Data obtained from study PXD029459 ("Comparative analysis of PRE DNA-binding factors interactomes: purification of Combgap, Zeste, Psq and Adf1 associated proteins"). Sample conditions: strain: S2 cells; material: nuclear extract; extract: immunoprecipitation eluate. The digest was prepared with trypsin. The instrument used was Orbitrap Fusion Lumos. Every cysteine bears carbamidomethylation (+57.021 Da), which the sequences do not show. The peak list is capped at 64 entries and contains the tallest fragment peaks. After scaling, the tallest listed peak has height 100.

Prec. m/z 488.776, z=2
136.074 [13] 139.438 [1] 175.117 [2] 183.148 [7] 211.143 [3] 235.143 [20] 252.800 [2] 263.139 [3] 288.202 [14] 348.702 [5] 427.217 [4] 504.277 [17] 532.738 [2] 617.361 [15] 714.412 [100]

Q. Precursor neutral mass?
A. Mass (neutral) 975.537 Da, computed as (m/z − 1.00728) × 2.

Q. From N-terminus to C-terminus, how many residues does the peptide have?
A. 8 residues in total.

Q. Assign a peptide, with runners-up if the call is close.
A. YVPLTDLR
ID confidence: 99%
Also possible: none

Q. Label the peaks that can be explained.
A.
- y6, 714.412
- a2, 235.143
- y4, 504.277
- y5, 617.361
- y2, 288.202
- immonium Y, 136.074
- internal PL-28, 183.148
- y6-18(2+), 348.702
- internal PLTD, 427.217
- internal PL, 211.143
- b2, 263.139
- y1, 175.117

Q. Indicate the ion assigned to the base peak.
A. At m/z 714.412: y6, corresponding to the last 6 residues (PLTDLR), charge 1+.

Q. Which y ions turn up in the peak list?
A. y1, y2, y4, y5 and y6.

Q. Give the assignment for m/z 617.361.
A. m/z 617.361 is due to y5, that is, the last 5 residues (LTDLR), charge 1+.